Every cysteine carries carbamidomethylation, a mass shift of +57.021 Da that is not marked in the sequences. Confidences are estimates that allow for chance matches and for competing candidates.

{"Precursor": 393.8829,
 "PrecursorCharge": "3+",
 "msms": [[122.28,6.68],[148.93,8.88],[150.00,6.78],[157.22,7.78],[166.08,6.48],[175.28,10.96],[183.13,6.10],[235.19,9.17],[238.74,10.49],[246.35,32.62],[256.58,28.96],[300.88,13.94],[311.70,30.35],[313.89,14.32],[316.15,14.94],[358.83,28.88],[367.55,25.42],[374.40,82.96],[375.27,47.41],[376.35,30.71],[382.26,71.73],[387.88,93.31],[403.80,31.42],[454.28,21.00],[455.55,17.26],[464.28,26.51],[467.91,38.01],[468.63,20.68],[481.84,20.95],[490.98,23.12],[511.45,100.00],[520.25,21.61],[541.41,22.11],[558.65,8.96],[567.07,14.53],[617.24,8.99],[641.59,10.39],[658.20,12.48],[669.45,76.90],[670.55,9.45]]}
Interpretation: (+26.02)-RALSSQHQAR (likely, 80%)
Explained peaks: 157.22 [y1-H2O], 175.28 [y1], 183.13 [b1], 246.35 [y2], 256.58 [y4²⁺], 367.55 [b3], 374.40 [y3], 403.80 [b7²⁺], 454.28 [b4], 467.91 [b8²⁺], 511.45 [y4], 541.41 [b5], 669.45 [b6], 670.55 [b6 isotope]

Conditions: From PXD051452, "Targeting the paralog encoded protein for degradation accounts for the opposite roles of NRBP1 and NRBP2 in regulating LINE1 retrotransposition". Biological source: Homo sapiens. Experimental condition: strain: MCF-7; material: cells; extract: immunoprecipitate, in-gel trypsin digest. Enzyme: trypsin. Fragments were measured at unit resolution, so match them within 0.5 m/z.